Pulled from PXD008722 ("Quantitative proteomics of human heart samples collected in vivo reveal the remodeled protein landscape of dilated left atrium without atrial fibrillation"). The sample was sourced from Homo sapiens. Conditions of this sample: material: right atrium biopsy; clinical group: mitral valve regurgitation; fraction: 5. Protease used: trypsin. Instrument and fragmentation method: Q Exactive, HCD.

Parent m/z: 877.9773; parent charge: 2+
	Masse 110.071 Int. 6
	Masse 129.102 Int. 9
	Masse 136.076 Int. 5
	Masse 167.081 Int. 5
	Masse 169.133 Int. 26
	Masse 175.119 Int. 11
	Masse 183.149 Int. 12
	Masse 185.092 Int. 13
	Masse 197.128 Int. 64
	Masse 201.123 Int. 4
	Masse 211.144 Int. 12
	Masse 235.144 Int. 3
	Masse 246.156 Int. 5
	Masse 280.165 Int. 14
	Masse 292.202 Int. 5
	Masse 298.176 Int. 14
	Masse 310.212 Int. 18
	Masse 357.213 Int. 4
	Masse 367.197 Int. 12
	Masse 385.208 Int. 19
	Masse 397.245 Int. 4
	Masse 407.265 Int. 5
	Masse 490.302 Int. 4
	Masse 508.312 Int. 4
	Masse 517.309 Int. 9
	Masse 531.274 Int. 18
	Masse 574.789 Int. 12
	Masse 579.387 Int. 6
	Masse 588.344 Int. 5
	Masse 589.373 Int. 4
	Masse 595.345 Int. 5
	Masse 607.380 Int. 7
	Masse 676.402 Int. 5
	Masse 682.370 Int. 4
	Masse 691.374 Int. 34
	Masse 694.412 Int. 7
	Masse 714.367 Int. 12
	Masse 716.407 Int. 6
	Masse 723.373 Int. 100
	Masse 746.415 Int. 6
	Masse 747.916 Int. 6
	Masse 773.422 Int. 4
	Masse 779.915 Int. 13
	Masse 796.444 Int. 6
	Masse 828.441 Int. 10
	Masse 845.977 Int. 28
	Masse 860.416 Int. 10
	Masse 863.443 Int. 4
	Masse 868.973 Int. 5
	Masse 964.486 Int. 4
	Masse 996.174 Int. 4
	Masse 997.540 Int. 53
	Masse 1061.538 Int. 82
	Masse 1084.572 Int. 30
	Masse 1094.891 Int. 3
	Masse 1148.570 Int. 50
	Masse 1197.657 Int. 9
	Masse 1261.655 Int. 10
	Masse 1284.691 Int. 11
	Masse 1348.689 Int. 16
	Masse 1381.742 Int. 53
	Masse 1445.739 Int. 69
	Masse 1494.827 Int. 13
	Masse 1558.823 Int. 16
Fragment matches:
167.081 internal-PS-H2O
169.133 a2
175.119 y1
183.149 internal-PL-CO
185.092 internal-PS
197.128 b2
201.123 internal-SL
211.144 internal-PL
246.156 y2
280.165 internal-LPS-H2O
292.202 b3-H2O
298.176 internal-LPS
310.212 b3
385.208 internal-PSLS
407.265 b4
508.312 internal-PLPSL
517.309 y5
531.274 y10++
574.789 y11++
579.387 a6
588.344 y6
589.373 b6-H2O
595.345 internal-PLPSLS
607.380 b6
676.402 b7-H2O
691.374 y14-CH4SO++
694.412 b7
714.367 y14-H2O++
716.407 y7
723.373 y14++
747.916 y15-CH4SO++
779.915 y15++
796.444 y16-CH4SO++
828.441 y16++
845.977 parent-CH4SO++
863.443 y8
868.973 parent-H2O++
964.486 y9
997.540 y10-CH4SO
1061.538 y10
1084.572 y11-CH4SO
1148.570 y11
1197.657 y12-CH4SO
1261.655 y12
1284.691 y13-CH4SO
1348.689 y13
1381.742 y14-CH4SO
1445.739 y14
1494.827 y15-CH4SO
1558.823 y15
Plausible peptides:
  VPLPSLSPTM[Oxidation]QAGTIAR (high)
Modified residues: oxidation on M10; Mass error: +0.2 ppm; Matched intensity: 92%; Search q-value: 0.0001; Precursor neutral mass: 1753.940 Da; Residues whose order the peaks leave open: G13-I15